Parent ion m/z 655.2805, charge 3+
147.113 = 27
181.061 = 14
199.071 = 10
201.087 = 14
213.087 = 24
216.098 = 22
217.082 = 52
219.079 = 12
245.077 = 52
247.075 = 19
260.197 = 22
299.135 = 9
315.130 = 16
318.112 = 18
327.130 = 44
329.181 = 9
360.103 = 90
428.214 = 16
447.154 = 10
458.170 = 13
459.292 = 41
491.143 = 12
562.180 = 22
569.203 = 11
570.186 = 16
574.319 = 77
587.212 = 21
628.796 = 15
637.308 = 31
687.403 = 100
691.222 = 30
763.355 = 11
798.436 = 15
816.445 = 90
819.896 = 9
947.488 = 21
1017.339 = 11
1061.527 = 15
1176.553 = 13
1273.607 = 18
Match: DEDMAEPDNMEIDAQIK (prob. 99%)
Molecular formula: C79H126N20O34S2; Mass error: +0.5 ppm; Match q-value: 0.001; Observed mass: 1962.820 Da; Order not shown by the fragments: D1-E2, A14-Q15
Peak identities: 147.113 y1; 201.087 int. AE; 213.087 int. PD; 217.082 a2; 219.079 int. DM-CO; 245.077 b2; 247.075 int. DM; 260.197 y2; 315.130 int. DAQ; 318.112 int. DMA; 327.130 int. PDN; 360.103 b3; 428.214 int. IDAQ; 447.154 int. EDMA; 458.170 int. PDNM; 459.292 y4; 491.143 b4; 562.180 b5; 574.319 y5; 587.212 int. PDNME; 628.796 y11-NH3++; 637.308 y11++; 687.403 y6; 691.222 b6; 798.436 y7-H2O; 816.445 y7; 947.488 y8; 1017.339 b9; 1061.527 y9; 1176.553 y10; 1273.607 y11

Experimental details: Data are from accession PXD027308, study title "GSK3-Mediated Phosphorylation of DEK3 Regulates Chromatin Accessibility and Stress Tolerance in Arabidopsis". The analysed material came from Arabidopsis thaliana. Experimental condition: material: seedling nuclei; time: 10 days old; genotype: DEK3 T313A-GFP (phospho-null); treatment: GFP immunoprecipitation; extract: anti-GFP pull-down of cross-linked nuclear extract. Protease used: trypsin. Precursors were fragmented using HCD; instrument: Q Exactive.